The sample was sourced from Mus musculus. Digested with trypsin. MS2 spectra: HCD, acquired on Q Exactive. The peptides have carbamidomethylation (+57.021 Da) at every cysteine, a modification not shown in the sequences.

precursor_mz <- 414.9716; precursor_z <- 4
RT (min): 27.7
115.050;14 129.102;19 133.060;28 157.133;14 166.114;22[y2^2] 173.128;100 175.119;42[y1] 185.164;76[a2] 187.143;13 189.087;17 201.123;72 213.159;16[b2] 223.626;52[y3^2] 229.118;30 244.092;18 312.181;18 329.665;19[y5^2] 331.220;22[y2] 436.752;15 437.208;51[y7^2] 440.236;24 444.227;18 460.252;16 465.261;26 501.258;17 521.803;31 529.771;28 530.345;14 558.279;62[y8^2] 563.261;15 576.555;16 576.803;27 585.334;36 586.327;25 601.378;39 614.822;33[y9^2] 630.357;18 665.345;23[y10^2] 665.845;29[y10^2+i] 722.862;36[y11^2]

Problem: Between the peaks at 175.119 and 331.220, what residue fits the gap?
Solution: The two peaks differ by 156.101; this matches arginine (R), residue mass 156.101.

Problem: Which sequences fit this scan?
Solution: VIDTIK(gg)TNPDDRR, 99%

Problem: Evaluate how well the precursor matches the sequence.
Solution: Theory gives m/z 414.9721; the error is then -1.1 ppm.

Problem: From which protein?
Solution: Thymidylate synthase (Tyms, P07607), residues 158 to 170.

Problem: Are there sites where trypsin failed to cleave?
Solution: Count: 1. Location: after R12.

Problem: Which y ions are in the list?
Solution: y1, y2, y3, y5, y7, y8, y9, y10 and y11.